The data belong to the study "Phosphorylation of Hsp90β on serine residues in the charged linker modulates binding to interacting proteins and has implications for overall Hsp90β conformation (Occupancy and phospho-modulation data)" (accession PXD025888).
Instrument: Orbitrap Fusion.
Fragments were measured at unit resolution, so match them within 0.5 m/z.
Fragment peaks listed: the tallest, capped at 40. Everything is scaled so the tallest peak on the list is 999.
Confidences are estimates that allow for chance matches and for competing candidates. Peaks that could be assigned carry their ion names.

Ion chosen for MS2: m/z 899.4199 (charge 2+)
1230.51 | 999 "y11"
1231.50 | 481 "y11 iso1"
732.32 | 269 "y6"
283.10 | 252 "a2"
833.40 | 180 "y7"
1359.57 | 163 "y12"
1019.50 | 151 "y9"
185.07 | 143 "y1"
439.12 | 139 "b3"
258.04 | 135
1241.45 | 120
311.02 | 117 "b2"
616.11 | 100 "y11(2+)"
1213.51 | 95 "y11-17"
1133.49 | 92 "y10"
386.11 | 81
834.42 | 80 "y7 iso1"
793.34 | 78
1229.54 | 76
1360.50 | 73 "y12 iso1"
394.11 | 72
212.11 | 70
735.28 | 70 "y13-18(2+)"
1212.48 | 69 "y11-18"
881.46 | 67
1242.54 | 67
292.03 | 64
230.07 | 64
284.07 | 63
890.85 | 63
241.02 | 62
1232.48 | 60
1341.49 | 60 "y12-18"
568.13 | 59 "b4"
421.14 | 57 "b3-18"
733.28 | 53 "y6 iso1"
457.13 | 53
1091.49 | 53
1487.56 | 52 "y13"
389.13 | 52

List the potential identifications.
* FYQEPNGETPSSLYR(+10.01)	near certain

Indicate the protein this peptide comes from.
THO complex subunit 2 (THOC2, Q8NI27), residues 254 to 268.

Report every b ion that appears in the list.
b2, b3 and b4.

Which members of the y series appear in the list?
y1, y6, y7, y9, y10, y11, y12 and y13.

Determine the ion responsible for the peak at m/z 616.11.
m/z: 616.11 | Ion: y11(2+) | Description: the last 11 residues (PNGETPSSLYR), charge 2+